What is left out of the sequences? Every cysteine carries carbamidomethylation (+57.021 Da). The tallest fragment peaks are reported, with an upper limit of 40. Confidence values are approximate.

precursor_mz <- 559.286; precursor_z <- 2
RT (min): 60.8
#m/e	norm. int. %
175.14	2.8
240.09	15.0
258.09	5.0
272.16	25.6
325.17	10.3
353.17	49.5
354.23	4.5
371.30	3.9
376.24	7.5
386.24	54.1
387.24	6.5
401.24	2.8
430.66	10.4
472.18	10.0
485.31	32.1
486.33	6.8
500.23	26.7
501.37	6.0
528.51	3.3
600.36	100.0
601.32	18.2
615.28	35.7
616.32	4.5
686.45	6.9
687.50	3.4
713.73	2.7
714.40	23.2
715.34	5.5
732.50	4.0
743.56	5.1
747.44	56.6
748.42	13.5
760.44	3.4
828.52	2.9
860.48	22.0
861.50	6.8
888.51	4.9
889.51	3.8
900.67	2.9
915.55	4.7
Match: EQLFDVNPR
Confidence: very strong, 99%
Mods: none
Chemical formula: C49H76N14O16
Source protein: Uncharacterized protein (mhp493, Q600G2)
Location: 626-634
Precursor neutral mass: 1116.557 Da
Order not shown by the fragments: E1-Q2
Fragment matches: 175.14 (y1) | 272.16 (y2) | 386.24 (y3) | 485.31 (y4) | 600.36 (y5) | 747.44 (y6) | 860.48 (y7) | 430.66 (y7^2+) | 258.09 (b2) | 371.30 (b3) | 732.50 (b6) | 240.09 (b2-H2O) | 353.17 (b3-H2O) | 500.23 (b4-H2O) | 615.28 (b5-H2O) | 714.40 (b6-H2O) | 828.52 (b7-H2O) | 915.55 (a8) | 387.24 (y3 13C) | 486.33 (y4 13C) | 601.32 (y5 13C) | 748.42 (y6 13C) | 861.50 (y7 13C)

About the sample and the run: The study's record names Mesomycoplasma hyopneumoniae 232 and Mycoplasma feriruminatoris. Conditions of this sample: strain: 232; material: cells; medium: Hayflick medium without glucose with 0.5% sodium pyruvate; time: 48 h growth. Enzyme used for proteolysis: trypsin. These are CID spectra acquired on LTQ Orbitrap Velos. Fragment masses are of low resolution, good to about 0.5 m/z.